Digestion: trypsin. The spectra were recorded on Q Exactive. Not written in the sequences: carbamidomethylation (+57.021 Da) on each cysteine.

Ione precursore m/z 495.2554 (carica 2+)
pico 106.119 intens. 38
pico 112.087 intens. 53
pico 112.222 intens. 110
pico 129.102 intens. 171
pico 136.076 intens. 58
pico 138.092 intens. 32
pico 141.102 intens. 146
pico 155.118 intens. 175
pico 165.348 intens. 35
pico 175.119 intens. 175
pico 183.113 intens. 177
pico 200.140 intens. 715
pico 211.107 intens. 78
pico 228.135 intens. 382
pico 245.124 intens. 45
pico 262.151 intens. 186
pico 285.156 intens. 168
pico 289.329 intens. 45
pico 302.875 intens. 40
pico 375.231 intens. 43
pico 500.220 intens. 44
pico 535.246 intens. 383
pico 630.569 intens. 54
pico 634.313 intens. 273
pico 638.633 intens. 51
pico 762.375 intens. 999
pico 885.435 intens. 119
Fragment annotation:
mz,ion
175.119,y1
262.151,y2
535.246,y5
634.313,y6
762.375,y8
228.135,b2
285.156,b3
245.124,y2-NH3
211.107,b2-NH3
200.140,a2
112.087,R-NH3 immonium
Call: NLGAVGSESR
Match confidence: 0.99
Formula: C39H68N14O16 | Calculated mass: 988.4938 Da | Error: +2.5 ppm | Residues whose order the peaks leave open: N1-L2, G6-E8